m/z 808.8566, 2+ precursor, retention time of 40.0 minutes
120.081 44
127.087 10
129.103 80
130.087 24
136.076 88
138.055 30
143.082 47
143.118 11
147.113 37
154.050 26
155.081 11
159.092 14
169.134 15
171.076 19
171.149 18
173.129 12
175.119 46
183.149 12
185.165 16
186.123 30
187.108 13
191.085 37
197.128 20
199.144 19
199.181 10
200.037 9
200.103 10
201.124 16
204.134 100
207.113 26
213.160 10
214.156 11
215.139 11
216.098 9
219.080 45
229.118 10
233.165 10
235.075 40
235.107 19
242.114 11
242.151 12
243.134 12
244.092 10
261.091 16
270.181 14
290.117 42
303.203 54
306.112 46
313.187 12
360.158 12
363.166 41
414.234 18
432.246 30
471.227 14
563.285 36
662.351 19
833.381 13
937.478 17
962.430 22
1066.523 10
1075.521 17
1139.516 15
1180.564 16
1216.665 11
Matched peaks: 120.081 -> imm F | 129.103 -> y1-H2O | 130.087 -> y1-NH3 | 147.113 -> y1 | 186.123 -> y2-H2O | 187.108 -> y2-NH3 | 191.085 -> a2 | 204.134 -> y2 | 219.080 -> b2 | 290.117 -> b3 | 303.203 -> y3 | 360.158 -> VME internal | 414.234 -> y4-H2O | 432.246 -> y4 | 563.285 -> y5 | 662.351 -> y6 | 937.478 -> y8 | 1066.523 -> y9 | 1180.564 -> y10
Hits:
  SMAM[Oxidation]NEQFVMEVGK, probability 75%
  SM[Oxidation]AMNEQFVMEVGK, probability 25%
The doubt is over which residue is modified.
Taxon: Mus musculus
Measured neutral mass: 1615.699 Da

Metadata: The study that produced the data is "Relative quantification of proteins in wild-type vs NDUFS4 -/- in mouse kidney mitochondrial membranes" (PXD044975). The sample comes from Mus musculus. Kidney mitochondrial membranes (20 µg) digested with trypsin in 0.5% deoxycholate for 48 h; deoxycholate removed by ethyl acetate extraction; nano C18 reverse-phase LC, 84 min gradient; Q Exactive Plus, HCD top-10 DDA, label-free. Sample details: material: kidney mitochondrial membranes; genotype: wild type; health: healthy; time: age 4-5 weeks. Proteins were subjected to digestion with trypsin. The fragmentation method was HCD.